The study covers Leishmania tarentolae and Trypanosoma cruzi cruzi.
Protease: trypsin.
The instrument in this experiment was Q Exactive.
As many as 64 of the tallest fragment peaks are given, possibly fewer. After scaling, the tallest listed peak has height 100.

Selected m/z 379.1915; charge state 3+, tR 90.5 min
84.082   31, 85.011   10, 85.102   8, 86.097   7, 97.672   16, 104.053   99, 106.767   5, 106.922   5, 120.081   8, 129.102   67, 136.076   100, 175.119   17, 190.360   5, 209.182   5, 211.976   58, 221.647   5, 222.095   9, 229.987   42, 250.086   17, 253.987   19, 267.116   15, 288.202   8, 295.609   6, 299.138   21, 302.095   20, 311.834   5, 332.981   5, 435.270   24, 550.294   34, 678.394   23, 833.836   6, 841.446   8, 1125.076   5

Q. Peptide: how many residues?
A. A total of 8 residues.

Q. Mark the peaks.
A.
  175.119 y1+
  288.202 y2+
  435.270 y3+
  550.294 y4+
  678.394 y5+
  841.446 y6+
  267.116 a2+
  84.082 immonium K-NH3
  86.097 immonium L/I
  104.053 immonium M
  120.081 immonium F
  136.076 immonium Y

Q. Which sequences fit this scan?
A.
* MYYKDFLR (0.99)

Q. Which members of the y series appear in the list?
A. y1, y2, y3, y4, y5 and y6.

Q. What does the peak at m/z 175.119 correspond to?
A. Identity of m/z 175.119: y1+ - the last residue (R), charge 1+.